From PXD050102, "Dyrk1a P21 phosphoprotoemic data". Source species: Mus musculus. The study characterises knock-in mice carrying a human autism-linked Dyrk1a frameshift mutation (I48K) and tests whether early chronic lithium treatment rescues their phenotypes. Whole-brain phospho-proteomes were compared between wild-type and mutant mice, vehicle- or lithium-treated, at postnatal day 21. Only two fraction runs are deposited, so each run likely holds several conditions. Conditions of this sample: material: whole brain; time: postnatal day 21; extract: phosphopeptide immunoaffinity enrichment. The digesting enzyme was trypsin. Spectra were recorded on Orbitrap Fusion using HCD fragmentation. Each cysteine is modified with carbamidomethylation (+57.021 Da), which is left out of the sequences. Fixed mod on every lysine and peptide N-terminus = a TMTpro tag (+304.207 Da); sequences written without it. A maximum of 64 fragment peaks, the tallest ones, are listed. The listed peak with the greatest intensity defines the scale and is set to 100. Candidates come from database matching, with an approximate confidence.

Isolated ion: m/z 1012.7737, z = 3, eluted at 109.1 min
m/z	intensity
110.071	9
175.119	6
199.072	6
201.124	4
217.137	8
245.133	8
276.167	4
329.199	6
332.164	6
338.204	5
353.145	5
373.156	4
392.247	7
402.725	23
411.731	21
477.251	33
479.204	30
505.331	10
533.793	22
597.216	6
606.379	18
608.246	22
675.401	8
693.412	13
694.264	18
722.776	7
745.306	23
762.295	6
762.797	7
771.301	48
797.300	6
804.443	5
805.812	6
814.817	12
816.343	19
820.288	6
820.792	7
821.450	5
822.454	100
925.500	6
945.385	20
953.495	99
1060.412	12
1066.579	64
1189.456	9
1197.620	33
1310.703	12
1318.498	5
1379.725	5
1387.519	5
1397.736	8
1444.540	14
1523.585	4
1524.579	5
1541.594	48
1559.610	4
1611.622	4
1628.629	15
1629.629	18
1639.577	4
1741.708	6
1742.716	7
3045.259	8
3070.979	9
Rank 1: SLTSEMLMLSPGS[Phospho]EEDEAHEGCSR [almost certain]
Chemical formula: C113[13C]7H196N31[15N]2O50PS3 | Calculated monoisotopic mass: 3035.2884 Da | Precursor error: +3.6 ppm | Taxon: Mus musculus | Measured neutral mass: 3035.299 Da
Peak labels:
110.071 → imm. H
175.119 → y1
201.124 → LS internal
217.137 → ML-CO internal
245.133 → ML internal
332.164 → MLS internal
373.156 → y6++
392.247 → b1
479.204 → y4
505.331 → b2
606.379 → b3
608.246 → y5
675.401 → b4-H2O
693.412 → b4
694.264 → y12-H3PO4++
722.776 → y13-H3PO4++
745.306 → y6
771.301 → y14-H3PO4++
804.443 → b5-H2O
814.817 → y15-H3PO4++
816.343 → y7
820.288 → y14++
820.792 → y14++ 13C
822.454 → b5
925.500 → a6
945.385 → y8
953.495 → b6
1060.412 → y9
1066.579 → b7
1189.456 → y10
1197.620 → b8
1310.703 → b9
1318.498 → y11
1379.725 → b10-H2O
1387.519 → y12-H3PO4
1397.736 → b10
1444.540 → y13-H3PO4
1541.594 → y14-H3PO4
1628.629 → y15-H3PO4
1629.629 → y15-H3PO4 13C
1639.577 → y14
1741.708 → y16-H3PO4
1742.716 → y16-H3PO4 13C